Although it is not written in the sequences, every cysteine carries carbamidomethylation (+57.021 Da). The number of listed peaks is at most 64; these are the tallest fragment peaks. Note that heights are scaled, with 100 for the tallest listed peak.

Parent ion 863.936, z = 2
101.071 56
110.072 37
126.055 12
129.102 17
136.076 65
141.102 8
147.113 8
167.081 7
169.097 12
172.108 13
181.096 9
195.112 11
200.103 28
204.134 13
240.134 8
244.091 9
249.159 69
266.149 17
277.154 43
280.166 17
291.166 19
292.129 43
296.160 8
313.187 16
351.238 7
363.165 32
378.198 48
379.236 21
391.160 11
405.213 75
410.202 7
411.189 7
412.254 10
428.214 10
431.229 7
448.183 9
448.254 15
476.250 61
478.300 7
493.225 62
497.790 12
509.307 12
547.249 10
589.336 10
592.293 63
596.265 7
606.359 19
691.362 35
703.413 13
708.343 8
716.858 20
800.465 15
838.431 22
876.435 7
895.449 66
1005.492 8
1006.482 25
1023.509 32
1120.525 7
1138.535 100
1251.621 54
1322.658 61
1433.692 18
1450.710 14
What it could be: {"IYQAIDQGFVVDSSGK": 0.99}
Modifications: none; Chemical formula: C77H119N19O26; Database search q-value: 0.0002; Observed mass: 1725.857 Da; Stretches of unproven order: I1-Y2
Annotation: y1 +K = 147.113, y2 +G = 204.134, y3 +S = 291.166, y4 +S = 378.198, y5 +D = 493.225, y6 +V = 592.293, y7 +V = 691.362, y8 +F = 838.431, y9 +G = 895.449, y10 +Q = 1023.509, y11 +D = 1138.535, y12 +I = 1251.621, y13 +A = 1322.658, y14 +Q = 1450.710, b2 +IY = 277.154, b3 +Q = 405.213, b4 +A = 476.250, b5 +I = 589.336, y1-H2O = 129.102, y10-H2O = 1005.492, y10-NH3 = 1006.482, y11-H2O = 1120.525, y14-NH3 = 1433.692, y14-H2O²⁺ = 716.858, a2 = 249.159, a4 = 448.254, QA-CO internal = 172.108, QA internal = 200.103, DQ internal = 244.091, YQ internal = 292.129, QAI internal = 313.187, YQA internal = 363.165, QAID internal = 428.214, DQGF internal = 448.183, immonium Q = 101.071, immonium Y = 136.076

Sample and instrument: The sample comes from Aedes aegypti aegypti. Aedes aegypti females were injected with dsRNA against eggshell organizing factor 1 (EOF1) or a firefly luciferase control, then blood fed. Eggshells from mature follicles were isolated and their proteins compared by proteomics to find proteins changed by EOF1 knockdown. Conditions of this sample: material: eggshell from mature ovarian follicles; extract: 6 M guanidine hydrochloride extraction, gel band; time: 4 days after blood meal. The protease here was trypsin. The instrument in this experiment was Q Exactive Plus.